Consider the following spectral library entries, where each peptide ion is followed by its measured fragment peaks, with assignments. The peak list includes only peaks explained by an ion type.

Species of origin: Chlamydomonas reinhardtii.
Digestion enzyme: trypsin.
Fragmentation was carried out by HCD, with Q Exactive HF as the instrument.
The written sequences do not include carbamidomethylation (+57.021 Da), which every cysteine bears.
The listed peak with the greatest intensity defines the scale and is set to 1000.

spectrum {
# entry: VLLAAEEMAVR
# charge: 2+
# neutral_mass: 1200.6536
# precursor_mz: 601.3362
peak_mz    INTENSITY  assignment
102.055    72         Imm-E
104.053    72         Imm-M
175.119    319        y1
185.165    1000       a2
213.160    936        b2
256.166    73         internal LAA
274.187    73         y2
326.243    170        b3
476.266    111        y4
605.305    180        y5
734.344    224        y6
805.389    551        y7
876.424    692        y8
989.509    597        y9
}
How sure: high, 99%

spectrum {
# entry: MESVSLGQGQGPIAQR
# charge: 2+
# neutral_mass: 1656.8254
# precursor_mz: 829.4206
peak_mz    INTENSITY  assignment
101.071    76         Imm-Q
104.053    230        Imm-M
159.113    73         internal SV-CO
173.128    89         internal SL-CO
175.119    284        y1
187.108    87         internal SV
200.102    83         internal AQ
201.123    140        internal SL
233.095    169        a2
256.128    109        internal SVS-H2O
261.090    447        b2
274.139    80         internal SVS
299.170    149        internal LGQ
303.177    218        y2
330.111    461        b3-H2O
348.122    375        b3
374.215    348        y3
429.179    133        b4-H2O
584.350    130        y5
624.341    55         y6-NH3
641.373    389        y6
809.425    87         y8-NH3
826.453    532        y8
994.516    77         y10-NH3
1011.532   1000       y10
1124.621   297        y11
1194.615   78         y12-NH3
1211.650   697        y12
1338.645   57         b14-NH3
}
How sure: high, 99%